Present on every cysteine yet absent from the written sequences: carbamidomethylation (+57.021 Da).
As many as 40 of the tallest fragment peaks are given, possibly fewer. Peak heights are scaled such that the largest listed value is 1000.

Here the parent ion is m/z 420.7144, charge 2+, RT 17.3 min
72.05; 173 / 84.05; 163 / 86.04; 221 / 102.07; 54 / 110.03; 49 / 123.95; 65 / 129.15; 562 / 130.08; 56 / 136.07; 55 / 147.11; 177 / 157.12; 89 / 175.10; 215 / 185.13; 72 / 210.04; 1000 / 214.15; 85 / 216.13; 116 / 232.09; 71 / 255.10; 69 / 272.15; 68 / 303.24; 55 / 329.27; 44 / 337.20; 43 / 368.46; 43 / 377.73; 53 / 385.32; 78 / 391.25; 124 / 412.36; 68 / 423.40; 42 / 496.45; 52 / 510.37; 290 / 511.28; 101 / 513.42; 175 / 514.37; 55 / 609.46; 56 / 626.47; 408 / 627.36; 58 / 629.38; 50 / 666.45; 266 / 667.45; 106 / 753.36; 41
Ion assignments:
| m/z | ion |
|---|---|
| 72.05 | immonium V |
| 147.11 | a2 |
| 157.12 | b2-H2O or y1-H2O |
| 175.10 | b2 or y1 |
| 214.15 | b3-H2O |
| 232.09 | b3 |
| 303.24 | a4 |
| 423.40 | y3 |
| 510.37 | y4 |
| 511.28 | y4 iso1 |
| 609.46 | y5 |
| 666.45 | y6 or b7 |
| 753.36 | y7 |
Top hit: SSGVSFTR, probability 99%
Modified residues: none
Formula: C35H57N11O13
Monoisotopic mass: 839.4137 Da
Error: +0.6 ppm
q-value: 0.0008
Species: Toxoplasma gondii

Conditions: The biological source of the sample is Toxoplasma gondii. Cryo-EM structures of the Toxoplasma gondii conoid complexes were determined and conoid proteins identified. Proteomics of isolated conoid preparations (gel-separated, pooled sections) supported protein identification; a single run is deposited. The digesting enzyme was trypsin. Run on Orbitrap Eclipse. Expect fragment mass errors of up to 0.5 m/z.